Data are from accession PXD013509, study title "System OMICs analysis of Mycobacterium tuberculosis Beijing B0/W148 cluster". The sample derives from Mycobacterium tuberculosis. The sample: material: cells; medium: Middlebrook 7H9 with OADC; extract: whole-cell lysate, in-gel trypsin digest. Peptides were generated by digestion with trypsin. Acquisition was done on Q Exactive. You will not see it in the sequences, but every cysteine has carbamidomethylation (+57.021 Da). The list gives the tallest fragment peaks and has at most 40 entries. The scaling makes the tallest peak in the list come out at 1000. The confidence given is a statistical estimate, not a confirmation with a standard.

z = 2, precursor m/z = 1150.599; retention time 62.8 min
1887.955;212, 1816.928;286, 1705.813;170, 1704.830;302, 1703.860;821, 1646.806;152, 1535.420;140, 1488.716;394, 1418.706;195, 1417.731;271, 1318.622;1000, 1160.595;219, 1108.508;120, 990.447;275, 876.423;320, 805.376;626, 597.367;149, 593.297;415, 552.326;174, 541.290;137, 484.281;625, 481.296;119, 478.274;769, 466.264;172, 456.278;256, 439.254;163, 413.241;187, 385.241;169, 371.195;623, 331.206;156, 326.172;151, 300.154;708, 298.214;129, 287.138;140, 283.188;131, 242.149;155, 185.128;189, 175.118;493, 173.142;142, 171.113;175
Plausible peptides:
* LGELAIGGTAVGTGLNAPDDFGVR [almost certain]
Explained intensity: 76%; Cleavages seen: 16 of 23; Protein match: Fumarate hydratase class II (fumC, P9WN93); Order not shown by the fragments: L1-G2, G8-T9, G12-L15, P18-D19, G22-V23
Labelled peaks: b2+ 171.11; y1+ 175.12; internal LA 185.13; internal AIG 242.15; internal LAI 298.21; b3+ 300.15; y3+ 331.21; a4+ 385.24; b4+ 413.24; a5+ 456.28; b5-H2O+ 466.26; y4+ 478.27; b5+ 484.28; y5+ 593.30; b6+ 597.37; y7+ 805.38; y8+ 876.42; y9+ 990.45; y13+ 1318.62; y14+ 1417.73; y15+ 1488.72; y17+ 1646.81; y18+ 1703.86; y19+ 1816.93; y20+ 1887.96